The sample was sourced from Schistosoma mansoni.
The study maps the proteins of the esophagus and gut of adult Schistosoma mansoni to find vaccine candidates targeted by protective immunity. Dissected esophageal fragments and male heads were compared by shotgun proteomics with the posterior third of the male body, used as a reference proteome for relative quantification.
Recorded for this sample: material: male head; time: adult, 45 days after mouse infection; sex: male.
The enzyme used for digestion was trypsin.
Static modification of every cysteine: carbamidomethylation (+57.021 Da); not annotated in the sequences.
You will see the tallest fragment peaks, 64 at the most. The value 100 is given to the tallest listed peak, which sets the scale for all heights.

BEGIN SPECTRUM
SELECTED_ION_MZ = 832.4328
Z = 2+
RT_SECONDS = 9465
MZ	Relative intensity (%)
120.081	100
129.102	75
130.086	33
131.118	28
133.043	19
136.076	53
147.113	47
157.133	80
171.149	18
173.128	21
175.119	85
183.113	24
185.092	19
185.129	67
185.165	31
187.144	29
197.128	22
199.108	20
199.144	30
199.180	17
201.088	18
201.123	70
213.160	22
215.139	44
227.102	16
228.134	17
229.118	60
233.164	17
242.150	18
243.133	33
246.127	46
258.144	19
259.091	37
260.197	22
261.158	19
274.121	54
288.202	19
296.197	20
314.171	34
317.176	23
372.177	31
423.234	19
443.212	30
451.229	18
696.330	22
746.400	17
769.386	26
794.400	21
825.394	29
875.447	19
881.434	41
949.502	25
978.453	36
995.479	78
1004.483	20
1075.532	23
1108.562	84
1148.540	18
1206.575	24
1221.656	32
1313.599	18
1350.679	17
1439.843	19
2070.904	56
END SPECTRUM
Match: ALEELLNSEELFTR, confident, 99%
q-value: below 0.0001
From protein: Ras-associating domain-containing protein (A0A3Q0KQU8)
Order not fixed by the main ion series: A1-L2, E9-L11, F12-T13
Matched peaks:
| m/z | ion |
|---|---|
| 120.081 | F immonium |
| 157.133 | a2 |
| 175.119 | y1 |
| 185.129 | b2 |
| 314.171 | b3 |
| 372.177 | int(LEE) |
| 423.234 | y3 |
| 443.212 | b4 |
| 794.400 | y6 |
| 881.434 | y7 |
| 978.453 | y8-NH3 |
| 995.479 | y8 |
| 1108.562 | y9 |
| 1221.656 | y10 |
| 1350.679 | y11 |
Likely co-fragmented peptide: EVVEMAEELTVEER, charge 2, m/z 831.90; its peaks: b2 229.118, y6 746.400, y7 875.447, y8 1004.483, y9 1075.532